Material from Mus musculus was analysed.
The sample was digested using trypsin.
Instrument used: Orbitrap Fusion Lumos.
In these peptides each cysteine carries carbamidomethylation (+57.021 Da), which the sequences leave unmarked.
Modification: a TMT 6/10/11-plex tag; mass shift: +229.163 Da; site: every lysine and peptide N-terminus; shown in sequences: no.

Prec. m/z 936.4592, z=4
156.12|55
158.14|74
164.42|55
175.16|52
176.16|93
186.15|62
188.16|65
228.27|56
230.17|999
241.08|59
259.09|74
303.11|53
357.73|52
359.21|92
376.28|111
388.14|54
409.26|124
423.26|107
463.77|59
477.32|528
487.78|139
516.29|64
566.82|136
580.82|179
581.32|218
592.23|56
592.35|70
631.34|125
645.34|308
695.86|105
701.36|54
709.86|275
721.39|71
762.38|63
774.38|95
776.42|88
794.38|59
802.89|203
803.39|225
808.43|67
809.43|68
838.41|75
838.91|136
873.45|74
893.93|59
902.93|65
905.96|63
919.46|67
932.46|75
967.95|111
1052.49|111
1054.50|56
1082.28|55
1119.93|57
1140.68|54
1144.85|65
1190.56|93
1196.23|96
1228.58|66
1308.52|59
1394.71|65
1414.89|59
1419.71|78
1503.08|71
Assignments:
| m/z | ion |
|---|---|
| 376.28 | y1 |
| 477.32 | y2 |
| 592.35 | y3 |
| 721.39 | y4 |
| 808.43 | y5 |
| 1052.49 | y7 |
| 776.42 | y10^2+ |
| 359.21 | b1 |
| 423.26 | b3^2+ |
| 487.78 | b4^2+ |
| 516.29 | b5^2+ |
| 580.82 | b6^2+ |
| 645.34 | b7^2+ |
| 709.86 | b8^2+ |
| 774.38 | b9^2+ |
| 802.89 | b10^2+ |
| 838.41 | b11^2+ |
| 902.93 | b12^2+ |
| 919.46 | y6-H2O |
| 794.38 | b10-NH3^2+ |
| 893.93 | b12-H2O^2+ |
| 241.08 | internal EE-H2O |
| 259.09 | internal EE |
| 388.14 | internal EEE |
| 230.17 | intact tag |
| 581.32 | b6^2+ isotope |
| 803.39 | b10^2+ isotope |
| 809.43 | y5 isotope |
| 838.91 | b11^2+ isotope |
Interpretation: EKEEGEEEEGAEEEEAAKDESEDTK
Confidence: 99%
Theoretical neutral mass: 3741.7888 Da
Error: +5.1 ppm
Matched intensity: 65%
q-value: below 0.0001
From protein: Neurofilament light polypeptide (Nefl, P08551)
Location: 483-507